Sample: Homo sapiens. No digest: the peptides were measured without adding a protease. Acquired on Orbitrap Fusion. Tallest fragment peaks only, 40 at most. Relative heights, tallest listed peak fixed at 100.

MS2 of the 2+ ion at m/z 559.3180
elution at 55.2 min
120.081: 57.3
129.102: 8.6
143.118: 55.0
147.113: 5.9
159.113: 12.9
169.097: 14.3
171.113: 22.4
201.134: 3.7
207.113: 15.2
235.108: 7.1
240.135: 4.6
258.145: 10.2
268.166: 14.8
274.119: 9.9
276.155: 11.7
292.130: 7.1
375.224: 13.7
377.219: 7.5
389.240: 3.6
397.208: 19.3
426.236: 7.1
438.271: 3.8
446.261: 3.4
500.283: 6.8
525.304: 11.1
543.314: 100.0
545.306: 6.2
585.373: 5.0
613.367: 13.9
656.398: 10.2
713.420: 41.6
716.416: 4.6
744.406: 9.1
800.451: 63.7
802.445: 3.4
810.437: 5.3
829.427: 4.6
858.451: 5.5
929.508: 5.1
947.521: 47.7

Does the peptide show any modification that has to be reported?
No.

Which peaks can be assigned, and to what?
y1 +K = 147.11 | y2 +E = 276.16 | y3 +V = 375.22 | y4 +A = 446.26 | y5 +P = 543.31 | y6 +L = 656.40 | y7 +G = 713.42 | y8 +S = 800.45 | y9 +F = 947.52 | b2 +AV = 171.11 | y1-18 = 129.10 | y2-18 = 258.15 | y5-18 = 525.30 | y9-18 = 929.51 | a2 = 143.12 | PA internal = 169.10 | FS-28 internal = 207.11 | FS internal = 235.11 | GLP internal = 268.17 | FSG-18 internal = 274.12 | FSG internal = 292.13 | PAVE internal = 397.21 | imm F = 120.08

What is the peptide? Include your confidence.
AVFSGLPAVEK
Chance of being right: 99%

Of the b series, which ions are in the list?
b2.

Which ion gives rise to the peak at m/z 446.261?
Identity of m/z 446.261: y4 - the last 4 residues (AVEK), charge 1+.

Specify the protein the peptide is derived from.
E3 ubiquitin-protein ligase TRIM37 (TRIM37, O94972), residues 841 to 851.